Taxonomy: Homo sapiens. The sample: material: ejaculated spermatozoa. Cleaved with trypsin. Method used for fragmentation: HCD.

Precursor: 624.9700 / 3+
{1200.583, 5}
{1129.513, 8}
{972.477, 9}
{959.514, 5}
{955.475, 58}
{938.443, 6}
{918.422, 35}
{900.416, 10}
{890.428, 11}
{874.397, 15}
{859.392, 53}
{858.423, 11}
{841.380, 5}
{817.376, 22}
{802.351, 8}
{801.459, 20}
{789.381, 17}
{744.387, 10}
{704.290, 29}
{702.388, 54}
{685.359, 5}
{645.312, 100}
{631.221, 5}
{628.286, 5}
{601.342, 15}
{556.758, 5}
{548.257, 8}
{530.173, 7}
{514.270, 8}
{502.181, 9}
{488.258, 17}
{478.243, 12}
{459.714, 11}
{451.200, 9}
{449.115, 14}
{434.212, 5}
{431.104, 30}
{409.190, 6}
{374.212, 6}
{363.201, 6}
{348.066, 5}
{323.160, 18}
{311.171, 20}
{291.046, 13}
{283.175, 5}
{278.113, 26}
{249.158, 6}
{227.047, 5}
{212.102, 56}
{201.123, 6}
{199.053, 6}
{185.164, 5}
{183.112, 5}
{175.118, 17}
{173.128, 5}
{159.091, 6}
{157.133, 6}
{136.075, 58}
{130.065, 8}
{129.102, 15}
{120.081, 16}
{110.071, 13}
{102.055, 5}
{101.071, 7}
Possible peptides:
- RWC[Carbamidomethyl]SNLTPNVPNVC[Carbamidomethyl]R, probability 0.99
Organism: Homo sapiens; Precursor neutral mass: 1871.888 Da
Interpreted peaks: [(645.31, "y5"), (955.48, "y8"), (918.42, "b7"), (704.29, "b5"), (817.38, "b6"), (311.17, "PNV internal"), (323.16, "y5(2+)"), (175.12, "y1"), (789.38, "a6"), (478.24, "y8(2+)"), (890.43, "a7"), (459.71, "b7(2+)"), (858.42, "y7"), (900.42, "b7-H2O"), (744.39, "y6"), (451.20, "b7-NH3(2+)"), (1129.51, "b9"), (548.26, "y4"), (409.19, "b6(2+)"), (938.44, "y8-NH3"), (159.09, "immonium W"), (434.21, "y3"), (628.29, "y5-NH3"), (841.38, "b14-NH3(2+)")]